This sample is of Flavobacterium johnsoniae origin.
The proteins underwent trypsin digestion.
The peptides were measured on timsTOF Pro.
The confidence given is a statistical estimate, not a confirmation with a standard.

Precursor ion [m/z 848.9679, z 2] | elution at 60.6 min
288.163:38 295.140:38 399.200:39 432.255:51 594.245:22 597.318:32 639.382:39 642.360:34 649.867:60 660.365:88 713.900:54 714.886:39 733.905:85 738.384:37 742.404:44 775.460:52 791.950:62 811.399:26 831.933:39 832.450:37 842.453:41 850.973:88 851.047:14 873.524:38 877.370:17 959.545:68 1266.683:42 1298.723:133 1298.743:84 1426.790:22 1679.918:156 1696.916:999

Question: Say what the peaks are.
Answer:
precursor	1696.916
y11	1298.723
y5	660.365
y13-NH3 2+	733.905
y8	959.545
y14 2+	791.950
y11 2+	649.867
y12 2+	713.900
y3	432.255
y13 2+	742.404
b4	399.200
b7	738.384
y5-H2O	642.360
y12	1426.790

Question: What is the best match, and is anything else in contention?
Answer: NVGQPEISVILDREK, probability 0.99

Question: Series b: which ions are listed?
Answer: b4 and b7.